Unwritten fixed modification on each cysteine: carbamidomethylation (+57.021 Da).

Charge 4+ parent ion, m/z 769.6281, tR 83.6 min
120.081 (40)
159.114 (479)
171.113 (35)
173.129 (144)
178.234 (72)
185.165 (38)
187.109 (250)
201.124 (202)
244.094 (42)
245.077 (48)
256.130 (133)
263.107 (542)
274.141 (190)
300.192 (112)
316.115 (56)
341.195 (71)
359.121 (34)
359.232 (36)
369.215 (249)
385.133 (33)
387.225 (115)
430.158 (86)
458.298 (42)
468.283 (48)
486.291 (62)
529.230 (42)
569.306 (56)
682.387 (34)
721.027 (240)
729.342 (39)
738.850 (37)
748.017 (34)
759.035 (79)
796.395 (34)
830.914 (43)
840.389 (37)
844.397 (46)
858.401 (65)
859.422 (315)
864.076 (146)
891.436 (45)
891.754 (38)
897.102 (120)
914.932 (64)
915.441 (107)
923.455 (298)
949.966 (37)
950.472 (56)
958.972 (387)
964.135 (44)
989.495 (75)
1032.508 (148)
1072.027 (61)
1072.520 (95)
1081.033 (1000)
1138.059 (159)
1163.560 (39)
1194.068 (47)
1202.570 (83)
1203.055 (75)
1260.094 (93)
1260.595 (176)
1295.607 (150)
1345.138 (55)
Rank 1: SVSLVADENPFAQGALRSEDCFILDHGK (very strong)
Modifications: only the fixed ones
Cleavages seen: 18 of 27
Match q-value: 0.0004
Source protein: Gelsolin (GSN, Q3SX14)
Position in protein: 260-287
Organism: Bos taurus
Measured neutral mass: 3074.483 Da
Residues whose order the peaks leave open: S1-V2, A15-L16, R17-D20, C21-F22, L24-D25, H26-K28
Fragment matches: 1081.03 -> y19(2+), 159.11 -> a2, 958.97 -> y17(2+), 859.42 -> y15(2+), 923.46 -> y16(2+), 187.11 -> b2, 369.22 -> b4-18, 721.03 -> y19(3+), 201.12 -> internal SL, 274.14 -> b3, 1260.60 -> y22(2+) M+1, 1138.06 -> y20(2+), 1295.61 -> y23(2+), 1032.51 -> y18(2+), 864.08 -> y23(3+), 173.13 -> internal SL-28, 256.13 -> b3-18, 897.10 -> y24(3+), 387.23 -> b4, 300.19 -> internal VSL, 915.44 -> b9, 1072.52 -> y19-17(2+), 1260.09 -> y22(2+), 430.16 -> internal ADEN, 1202.57 -> y21(2+), 759.04 -> y20(3+), 989.50 -> y8, 341.20 -> y3, 914.93 -> y16-17(2+), 486.29 -> b5, 1072.03 -> y19-18(2+), 316.12 -> internal ADE, 569.31 -> y5, 950.47 -> y17-17(2+), 1345.14 -> y24(2+), 468.28 -> b5-18, 245.08 -> internal DE, 1194.07 -> y21-17(2+), 830.91 -> y14(2+), 458.30 -> a5, 244.09 -> internal EN, 120.08 -> F immonium, 949.97 -> y17-18(2+), 840.39 -> y22(3+), 738.85 -> y12(2+), 359.23 -> a4, 171.11 -> internal VA, 359.12 -> internal DEN, 682.39 -> y6

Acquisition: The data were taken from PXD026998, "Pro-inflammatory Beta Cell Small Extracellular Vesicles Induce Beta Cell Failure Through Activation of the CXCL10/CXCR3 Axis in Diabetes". Organism of origin: Mus musculus. The peptides come from proteins digested with trypsin. MS instrument: Orbitrap Fusion Lumos | fragmentation: HCD.